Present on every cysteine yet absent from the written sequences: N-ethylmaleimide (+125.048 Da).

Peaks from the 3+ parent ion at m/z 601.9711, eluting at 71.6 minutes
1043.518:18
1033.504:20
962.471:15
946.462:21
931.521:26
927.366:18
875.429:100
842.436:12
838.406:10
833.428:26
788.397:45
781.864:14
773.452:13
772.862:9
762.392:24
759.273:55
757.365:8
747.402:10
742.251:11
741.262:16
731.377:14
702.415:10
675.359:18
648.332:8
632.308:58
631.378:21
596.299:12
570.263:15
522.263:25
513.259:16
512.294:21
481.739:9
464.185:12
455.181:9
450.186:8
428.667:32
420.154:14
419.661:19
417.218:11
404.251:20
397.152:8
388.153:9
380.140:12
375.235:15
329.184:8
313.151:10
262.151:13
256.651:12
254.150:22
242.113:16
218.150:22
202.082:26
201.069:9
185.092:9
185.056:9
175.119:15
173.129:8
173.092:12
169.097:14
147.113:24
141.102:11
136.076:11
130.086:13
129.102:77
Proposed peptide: KLQDASQAEASYHLSR
Probability: 0.99
Modifications: none; Elemental formula: C76H122N24O27; Calculated monoisotopic mass: 1802.8911 Da; Error: +0.2 ppm; Matched intensity: 22%; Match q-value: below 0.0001; Protein: BcDNA.LD24702 (spd-2, Q9VV79); Residues: 167-182; Protein's organism: Drosophila melanogaster; Residues the ladder does not order: Q3-Q7
Annotation: 175.119 y1 +R, 262.151 y2 +S, 375.235 y3 +L, 512.294 y4 +H, 256.651 y4²⁺, 675.359 y5 +Y, 762.392 y6 +S, 833.428 y7 +A, 417.218 y7²⁺, 962.471 y8 +E, 481.739 y8²⁺, 1033.504 y9 +A, 781.864 y14²⁺, 838.406 y15²⁺ +L, 842.436 b8, 772.862 y14-H2O²⁺, 596.299 parent-NH3³⁺, 136.076 imm. Y
Probable co-eluting peptide: SNM[Oxidation]GHSEPASGVCSVAK (3+), giving 147.113 y1, 202.082 b2, 218.150 y2, 404.251 y4, 632.308 y5, 731.377 y6, 759.273 b7, 788.397 y7, 875.429 y8, 927.366 b9, 946.462 y9, 1043.518 y10

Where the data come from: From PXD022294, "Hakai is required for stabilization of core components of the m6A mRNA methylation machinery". The biological material was derived from Drosophila melanogaster. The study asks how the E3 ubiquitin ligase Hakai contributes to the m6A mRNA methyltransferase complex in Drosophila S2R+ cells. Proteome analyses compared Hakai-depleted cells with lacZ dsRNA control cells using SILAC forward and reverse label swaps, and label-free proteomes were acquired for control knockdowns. Conditions of this sample: strain: S2R+; material: cells; genotype: control knockdown (lacZ dsRNA). Protease used: trypsin. Recorded with HCD fragmentation (instrument: Q Exactive Plus).